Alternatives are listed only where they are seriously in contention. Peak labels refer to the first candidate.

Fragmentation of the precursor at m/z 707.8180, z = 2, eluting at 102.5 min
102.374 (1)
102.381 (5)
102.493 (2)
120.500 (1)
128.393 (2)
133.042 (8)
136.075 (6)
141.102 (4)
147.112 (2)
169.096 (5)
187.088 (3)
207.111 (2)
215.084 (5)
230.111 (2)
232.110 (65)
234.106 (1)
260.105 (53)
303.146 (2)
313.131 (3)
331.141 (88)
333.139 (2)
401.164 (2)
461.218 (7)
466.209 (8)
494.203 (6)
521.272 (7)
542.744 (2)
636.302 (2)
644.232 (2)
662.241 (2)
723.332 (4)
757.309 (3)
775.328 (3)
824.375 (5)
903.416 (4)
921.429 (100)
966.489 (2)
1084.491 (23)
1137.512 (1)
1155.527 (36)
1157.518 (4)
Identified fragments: y1 (147.112), y4 (521.272), y5 (636.302), y6 (723.332), y7 (824.375), y8 (921.429), y8(2+) (461.218), y9 (1084.491), y9(2+) (542.744), y10 (1155.527), b2 (260.105), b3 (331.141), b4 (494.203), y8-18 (903.416), y10-18 (1137.512), b3-18 (313.131), a1 (133.042), a2 (232.110), a3 (303.146), a4 (466.209), internal-PTSD (401.164), internal-PTSDC[Carbamidomethyl]T (662.241), Imm-Y (136.075)
Ranking:
1. C[Carbamidomethyl]VAYPTSDC[Carbamidomethyl]TIK (confidence 99%)
Elemental formula: C59H95N15O21S2; Calculated mass: 1413.6268 Da; Share of listed intensity explained: 90%; Backbone bonds with an ion: 8 of 11; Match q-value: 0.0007; Observed mass: 1413.621 Da; Specificity: one end was not made by the enzyme; Stretches of unproven order: C1-V2, C9-I11

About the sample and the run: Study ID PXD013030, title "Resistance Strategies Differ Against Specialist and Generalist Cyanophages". Sample conditions: organism: Synechococcus; treatment: cyanophage infection. The protease used was trypsin. Fragmentation: HCD; instrument: Q Exactive.